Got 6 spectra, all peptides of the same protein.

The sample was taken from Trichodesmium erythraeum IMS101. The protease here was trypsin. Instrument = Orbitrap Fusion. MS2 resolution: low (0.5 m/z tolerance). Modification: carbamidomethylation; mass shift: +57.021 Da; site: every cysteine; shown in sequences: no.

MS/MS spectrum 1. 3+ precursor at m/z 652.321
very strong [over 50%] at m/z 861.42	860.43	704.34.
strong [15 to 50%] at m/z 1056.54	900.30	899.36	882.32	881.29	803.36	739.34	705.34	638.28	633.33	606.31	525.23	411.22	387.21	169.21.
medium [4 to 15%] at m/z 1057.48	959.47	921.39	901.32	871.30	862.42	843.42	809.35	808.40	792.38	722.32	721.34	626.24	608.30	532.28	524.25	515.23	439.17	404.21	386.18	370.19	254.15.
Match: ICHLNTCPVGVATQQEK
P(correct): 99%
Annotated peaks: 404.21 is y3; 532.28 is y4; 633.33 is y5; 704.34 is y6; 803.36 is y7; 860.43 is y8; 959.47 is y9; 1056.54 is y10; 921.39 is y16(2+); 411.22 is b3; 524.25 is b4; 638.28 is b5; 739.34 is b6; 370.19 is b6(2+); 899.36 is b7; 626.24 is b11(2+); 386.18 is y3-H2O; 387.21 is y3-NH3; 515.23 is y4-NH3; 843.42 is y8-NH3; 721.34 is b6-H2O; 881.29 is b7-H2O; 705.34 is y6 iso1; 861.42 is y8 iso1; 900.30 is b7 iso1; 1057.48 is y10 iso1

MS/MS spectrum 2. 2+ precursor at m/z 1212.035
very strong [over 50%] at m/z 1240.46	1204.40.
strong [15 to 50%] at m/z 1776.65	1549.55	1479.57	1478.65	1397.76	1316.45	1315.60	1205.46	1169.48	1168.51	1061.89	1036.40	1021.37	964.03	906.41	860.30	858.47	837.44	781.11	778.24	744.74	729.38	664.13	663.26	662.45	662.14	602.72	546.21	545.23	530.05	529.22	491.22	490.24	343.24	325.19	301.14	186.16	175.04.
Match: NVGAGM(+15.99)TGGIAYFFDEDGDFPAR
P(correct): 99%
Annotated peaks: 175.04 is y1; 343.24 is y3; 490.24 is y4; 662.45 is y6; 906.41 is y8; 1021.37 is y9; 1168.51 is y10; 1315.60 is y11; 1478.65 is y12; 1549.55 is y13; 860.30 is y15(2+); 1776.65 is y16; 546.21 is b6; 529.22 is b6-NH3; 186.16 is a2; 325.19 is b4-NH3 or y3-H2O; 1479.57 is y12 iso1

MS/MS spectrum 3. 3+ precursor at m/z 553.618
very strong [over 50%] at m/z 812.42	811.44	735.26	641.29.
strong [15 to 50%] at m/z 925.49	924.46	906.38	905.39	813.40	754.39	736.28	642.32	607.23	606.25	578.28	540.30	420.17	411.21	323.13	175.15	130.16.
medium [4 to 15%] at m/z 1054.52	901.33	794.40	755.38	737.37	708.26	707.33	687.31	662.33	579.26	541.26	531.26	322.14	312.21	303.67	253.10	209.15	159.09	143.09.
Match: HAGGPWELGLTEVHR
P(correct): 99%
Annotated peaks: 175.15 is y1; 312.21 is y2; 411.21 is y3; 540.30 is y4; 641.29 is y5; 754.39 is y6; 811.44 is y7; 924.46 is y8; 209.15 is b2; 323.13 is b4; 420.17 is b5; 606.25 is b6; 303.67 is b6(2+); 735.26 is b7; 905.39 is b9; 794.40 is y7-NH3; 578.28 is a6; 159.09 is imm. W; 642.32 is y5 iso1; 755.38 is y6 iso1

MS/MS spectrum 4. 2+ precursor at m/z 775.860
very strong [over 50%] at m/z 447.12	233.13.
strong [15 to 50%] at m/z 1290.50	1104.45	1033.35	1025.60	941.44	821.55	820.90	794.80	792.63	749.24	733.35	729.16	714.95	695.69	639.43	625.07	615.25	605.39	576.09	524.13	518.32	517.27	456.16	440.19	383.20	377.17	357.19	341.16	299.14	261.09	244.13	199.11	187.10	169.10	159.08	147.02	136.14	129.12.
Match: M(+15.99)IWANWSECLPK
P(correct): 99%
Annotated peaks: 147.02 is y1; 244.13 is y2; 357.19 is y3; 517.27 is y4; 733.35 is y6; 1033.35 is y8; 1104.45 is y9; 261.09 is b2; 447.12 is b3; 129.12 is y1-H2O; 615.25 is b5-NH3; 233.13 is a2; 1290.50 is y10 or b10-NH3; 159.08 is imm. W

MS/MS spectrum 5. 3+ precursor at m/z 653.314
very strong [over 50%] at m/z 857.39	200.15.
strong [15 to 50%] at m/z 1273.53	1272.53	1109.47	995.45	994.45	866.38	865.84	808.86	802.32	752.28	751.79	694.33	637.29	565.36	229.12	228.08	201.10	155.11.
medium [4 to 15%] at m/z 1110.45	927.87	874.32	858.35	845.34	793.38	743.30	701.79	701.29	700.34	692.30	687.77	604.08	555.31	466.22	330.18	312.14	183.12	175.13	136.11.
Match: NIDLTEYDHYEVYRK
P(correct): 99%
Annotated peaks: 466.22 is y3; 565.36 is y4; 694.33 is y5; 857.39 is y6; 994.45 is y7; 1109.47 is y8; 555.31 is y8(2+); 1272.53 is y9; 637.29 is y9(2+); 701.79 is y10(2+); 751.79 is y11(2+); 808.86 is y12(2+); 866.38 is y13(2+); 228.08 is b2; 692.30 is y10-H2O(2+); 200.15 is a2; 743.30 is y11-NH3(2+) or y11-H2O(2+); 136.11 is imm. Y; 858.35 is y6 iso1; 995.45 is y7 iso1; 1110.45 is y8 iso1

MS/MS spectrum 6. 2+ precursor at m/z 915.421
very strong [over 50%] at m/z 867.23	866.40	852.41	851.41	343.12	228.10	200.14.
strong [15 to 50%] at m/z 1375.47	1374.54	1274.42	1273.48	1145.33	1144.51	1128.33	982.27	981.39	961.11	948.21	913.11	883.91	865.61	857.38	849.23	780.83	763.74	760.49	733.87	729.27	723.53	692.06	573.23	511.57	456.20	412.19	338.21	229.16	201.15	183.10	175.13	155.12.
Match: NIDLTEYDHYEVYR
P(correct): 99%
Annotated peaks: 175.13 is y1; 338.21 is y2; 729.27 is y5; 866.40 is y6; 981.39 is y7; 1144.51 is y8; 573.23 is y8(2+); 1273.48 is y9; 1374.54 is y10; 228.10 is b2; 343.12 is b3; 456.20 is b4; 849.23 is b7; 1375.47 is b11-H2O; 200.14 is a2; 867.23 is y6 iso1; 1145.33 is y8 iso1

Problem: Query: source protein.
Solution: glutamate synthase (ferredoxin) (Tery_0466, Q119A1).